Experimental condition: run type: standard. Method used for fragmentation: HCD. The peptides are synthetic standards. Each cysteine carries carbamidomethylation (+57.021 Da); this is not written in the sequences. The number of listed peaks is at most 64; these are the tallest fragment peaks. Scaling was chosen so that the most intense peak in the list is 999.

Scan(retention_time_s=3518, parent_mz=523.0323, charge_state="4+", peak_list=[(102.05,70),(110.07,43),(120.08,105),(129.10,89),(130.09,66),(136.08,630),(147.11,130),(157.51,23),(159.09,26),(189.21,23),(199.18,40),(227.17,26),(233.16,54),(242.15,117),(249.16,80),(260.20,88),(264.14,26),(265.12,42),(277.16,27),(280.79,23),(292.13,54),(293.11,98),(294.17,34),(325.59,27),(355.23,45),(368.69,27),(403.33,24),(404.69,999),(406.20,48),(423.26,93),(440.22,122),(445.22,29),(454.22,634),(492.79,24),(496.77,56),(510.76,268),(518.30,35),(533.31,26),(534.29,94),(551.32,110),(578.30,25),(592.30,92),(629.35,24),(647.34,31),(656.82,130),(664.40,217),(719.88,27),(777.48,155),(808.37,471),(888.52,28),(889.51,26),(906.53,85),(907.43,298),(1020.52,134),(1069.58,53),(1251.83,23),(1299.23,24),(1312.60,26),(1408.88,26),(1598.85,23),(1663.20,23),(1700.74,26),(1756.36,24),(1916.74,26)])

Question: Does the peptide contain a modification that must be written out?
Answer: No, none.

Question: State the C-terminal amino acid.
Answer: Lysine (K)

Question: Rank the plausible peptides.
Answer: {"HRAPSSGDVLYELLQYIK": "very strong"}

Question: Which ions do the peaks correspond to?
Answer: imm. E = 102.05; imm. H = 110.07; y1-H2O = 129.10; y1-NH3 = 130.09; imm. Y = 136.08; y1 = 147.11; LL-CO internal = 199.18; LL internal = 227.17; LQ internal = 242.15; LY-CO internal = 249.16; y2 = 260.20; QY-CO internal = 264.14; YE-CO internal = 265.12; LY internal = 277.16; QY internal = 292.13; YE internal = 293.11; b2 = 294.17; LLQ internal = 355.23; b8²⁺ = 404.69; y3 = 423.26; b9-H2O²⁺ = 445.22; b9²⁺ = 454.22; b10²⁺ = 510.76; LLQY internal = 518.30; y4-H2O = 533.31; y4-NH3 = 534.29; y4 = 551.32; b11²⁺ = 592.30; b12²⁺ = 656.82; y5 = 664.40; y6 = 777.48; b8 = 808.37; y7-H2O = 888.52; y7-NH3 = 889.51; y7 = 906.53; b9 = 907.43; b10 = 1020.52; y8 = 1069.58

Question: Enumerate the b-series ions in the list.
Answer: b2, b8, b9, b10, b11 and b12.

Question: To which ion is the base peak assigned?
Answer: The ion b8²⁺ accounts for m/z 404.69: the first 8 residues (HRAPSSGD), charge 2+.

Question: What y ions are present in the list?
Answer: y1, y2, y3, y4, y5, y6, y7 and y8.

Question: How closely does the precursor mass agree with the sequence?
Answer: The calculated m/z equals 523.0324; accordingly, the error equals -0.1 ppm.